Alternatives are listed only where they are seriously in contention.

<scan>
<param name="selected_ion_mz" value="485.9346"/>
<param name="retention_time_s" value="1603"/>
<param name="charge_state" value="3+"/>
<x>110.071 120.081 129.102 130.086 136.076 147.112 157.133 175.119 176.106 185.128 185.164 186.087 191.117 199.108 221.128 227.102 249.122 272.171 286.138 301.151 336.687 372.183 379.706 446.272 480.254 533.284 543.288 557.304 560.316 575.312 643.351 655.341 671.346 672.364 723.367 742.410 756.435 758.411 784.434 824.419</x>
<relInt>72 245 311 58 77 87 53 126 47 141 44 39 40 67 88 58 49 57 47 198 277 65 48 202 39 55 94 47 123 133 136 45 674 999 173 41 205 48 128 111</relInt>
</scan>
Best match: RVTEGQIPETGLR (99%)
Elemental formula: C61H106N20O21; Theoretical neutral mass: 1454.7841 Da; Precursor mass error: -1.5 ppm; Matched intensity: 63%; Bond coverage: 6 of 12; Observed mass: 1454.782 Da; Residues whose order the peaks leave open: R1-G5, T10-L12
Ion assignments:
175.119,y(1)
446.272,y(4)
575.312,y(5)
672.364,y(6)
336.687,y(6)^2+
543.288,b(5)
671.346,b(6)
784.434,b(7)
557.304,y(5)-H2O
655.341,y(6)-NH3
120.081,b(2)-NH3^2+
643.351,a(6)
756.435,a(7)
480.254,precursor-NH3^3+
186.087,internal GQ
199.108,internal PE-CO
227.102,internal PE

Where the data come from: For these spectra the fragmentation method was HCD. Material: synthetic peptides.